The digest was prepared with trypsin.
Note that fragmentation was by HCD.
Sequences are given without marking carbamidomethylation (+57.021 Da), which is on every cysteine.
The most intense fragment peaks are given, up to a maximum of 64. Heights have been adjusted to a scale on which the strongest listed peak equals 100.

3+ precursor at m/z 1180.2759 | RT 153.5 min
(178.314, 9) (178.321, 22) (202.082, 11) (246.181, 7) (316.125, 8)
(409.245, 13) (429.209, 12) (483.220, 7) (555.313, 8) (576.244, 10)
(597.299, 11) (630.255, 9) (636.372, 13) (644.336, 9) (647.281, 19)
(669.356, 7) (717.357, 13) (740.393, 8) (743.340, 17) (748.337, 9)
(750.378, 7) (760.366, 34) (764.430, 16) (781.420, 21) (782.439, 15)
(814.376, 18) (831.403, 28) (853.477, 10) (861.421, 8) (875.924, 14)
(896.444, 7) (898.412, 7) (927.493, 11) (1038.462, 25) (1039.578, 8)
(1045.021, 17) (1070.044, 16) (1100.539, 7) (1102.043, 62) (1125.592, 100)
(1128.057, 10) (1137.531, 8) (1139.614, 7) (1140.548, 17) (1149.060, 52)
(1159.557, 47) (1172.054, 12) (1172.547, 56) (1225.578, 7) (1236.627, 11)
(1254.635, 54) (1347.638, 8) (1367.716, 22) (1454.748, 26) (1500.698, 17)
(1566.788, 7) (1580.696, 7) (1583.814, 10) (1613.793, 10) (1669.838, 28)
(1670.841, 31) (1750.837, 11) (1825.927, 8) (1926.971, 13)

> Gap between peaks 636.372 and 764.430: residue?
The distance between the peaks is 128.058, which fits the residue mass of glutamine (Q), 128.059.

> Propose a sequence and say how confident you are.
NSNIM[+15.9949]AIAPTATIANITGVSQSIEPTYQNLYVK
Posterior probability: 99%
Not ruled out: none found

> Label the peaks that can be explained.
202.082 (b2+) | 246.181 (y2+) | 316.125 (b3+) | 409.245 (y3+) | 429.209 (b4+) | 555.313 (int. PTATIA) | 576.244 (b5+) | 630.255 (b6-NH3+) | 636.372 (y5+) | 647.281 (b6+) | 717.357 (int. PTYQNL) | 743.340 (b7-NH3+) | 760.366 (b7+) | 764.430 (y6+) | 814.376 (b8-NH3+) | 831.403 (b8+) | 927.493 (y7+) | 1100.539 (b11+) | 1125.592 (y9+) | 1236.627 (y10-H2O+) | 1254.635 (y10+) | 1367.716 (y11+) | 1454.748 (y12+) | 1669.838 (y14+) | 1670.841 (y14+ M+1) | 1825.927 (y16+) | 1926.971 (y17+)

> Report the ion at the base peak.
Ion y9+ is the peak at m/z 1125.592: the last 9 residues (PTYQNLYVK), charge 1+.

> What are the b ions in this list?
b2, b3, b4, b5, b6, b7, b8 and b11.

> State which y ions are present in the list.
y2, y3, y5, y6, y7, y9, y10, y11, y12, y14, y16 and y17.